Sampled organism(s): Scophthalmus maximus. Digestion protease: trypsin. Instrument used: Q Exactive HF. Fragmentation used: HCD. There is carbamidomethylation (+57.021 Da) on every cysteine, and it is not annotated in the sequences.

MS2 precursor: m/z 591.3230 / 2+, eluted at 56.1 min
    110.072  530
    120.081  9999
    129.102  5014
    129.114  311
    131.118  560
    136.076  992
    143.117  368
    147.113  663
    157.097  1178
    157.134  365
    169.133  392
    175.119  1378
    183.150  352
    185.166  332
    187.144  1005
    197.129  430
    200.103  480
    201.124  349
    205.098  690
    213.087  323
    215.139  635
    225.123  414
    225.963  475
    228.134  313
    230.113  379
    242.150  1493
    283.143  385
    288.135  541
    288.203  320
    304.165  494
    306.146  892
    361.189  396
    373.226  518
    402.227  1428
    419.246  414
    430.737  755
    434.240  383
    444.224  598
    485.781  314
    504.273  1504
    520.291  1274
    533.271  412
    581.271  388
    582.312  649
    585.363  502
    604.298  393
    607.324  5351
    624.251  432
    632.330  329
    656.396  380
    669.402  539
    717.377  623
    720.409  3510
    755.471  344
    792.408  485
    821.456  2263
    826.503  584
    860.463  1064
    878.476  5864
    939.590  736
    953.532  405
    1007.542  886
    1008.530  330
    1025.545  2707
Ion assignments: 175.12 = y1 +R; 288.20 = y2 +I; 419.25 = y3 +M; 520.29 = y4 +T; 607.32 = y5 +S; 720.41 = y6 +I; 821.46 = y7 +T; 878.48 = y8 +G; 1025.55 = y9 +F; 157.10 = b2 +GV; 304.17 = b3 +F; 361.19 = b4 +G; 402.23 = y7-H2O++; 860.46 = y8-H2O; 430.74 = y8-H2O++; 504.27 = y9-H2O++; 444.22 = b5-H2O; 129.10 = a2; 582.31 = parent-H2O++; 187.14 = int(TI-CO); 197.13 = int(TI-H2O); 201.12 = int(IS); 205.10 = int(FG); 215.14 = int(TI); 288.14 = int(FGT-H2O); 306.15 = int(FGT); 120.08 = F immonium; 129.11 = R immonium
Assignment: GVFGTISTMIR
Confidence: almost certain, 99%
Chemical formula: C52H88N14O15S | Monoisotopic mass: 1180.6274 Da | Precursor mass error: +3.4 ppm | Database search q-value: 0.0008 | Observed mass: 1180.631 Da | Residues whose order the peaks leave open: G1-V2